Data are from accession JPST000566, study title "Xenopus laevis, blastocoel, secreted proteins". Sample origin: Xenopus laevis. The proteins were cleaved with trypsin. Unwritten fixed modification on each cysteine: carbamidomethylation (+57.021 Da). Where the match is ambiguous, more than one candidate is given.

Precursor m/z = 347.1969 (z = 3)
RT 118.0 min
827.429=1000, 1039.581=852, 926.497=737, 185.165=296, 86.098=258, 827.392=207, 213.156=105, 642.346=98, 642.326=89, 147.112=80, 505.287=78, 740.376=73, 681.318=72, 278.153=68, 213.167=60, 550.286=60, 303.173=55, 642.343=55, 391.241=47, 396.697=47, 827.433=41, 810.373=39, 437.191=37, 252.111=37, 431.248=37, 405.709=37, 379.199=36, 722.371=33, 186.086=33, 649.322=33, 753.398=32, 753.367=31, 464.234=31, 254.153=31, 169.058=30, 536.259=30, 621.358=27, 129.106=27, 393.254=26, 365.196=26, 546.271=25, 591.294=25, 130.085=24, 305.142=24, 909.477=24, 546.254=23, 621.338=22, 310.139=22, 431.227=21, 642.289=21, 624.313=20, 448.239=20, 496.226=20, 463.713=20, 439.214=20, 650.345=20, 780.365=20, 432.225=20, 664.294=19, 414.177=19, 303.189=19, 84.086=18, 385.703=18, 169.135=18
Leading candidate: IVGQHNLMK (confidence 50%); IVGQHNIMK (confidence 50%)
Precursor neutral mass: 1038.569 Da
Fragment ions (first sequence): 86.098: imm. L/I, 129.106: y1-H2O, 130.085: y1-NH3, 147.112: y1, 185.165: a2, 186.086: internal GQ, 213.156: b2, 252.111: internal HN, 278.153: y2, 365.196: internal HNL, 385.703: y6²⁺, 391.241: y3, 405.709: y7-NH3²⁺, 437.191: internal GQHN, 505.287: y4, 621.358: a6, 642.343: y5, 649.322: b6, 753.367: y6-NH3, 810.373: y7-NH3, 827.429: y7, 909.477: y8-NH3, 926.497: y8, 1039.581: precursor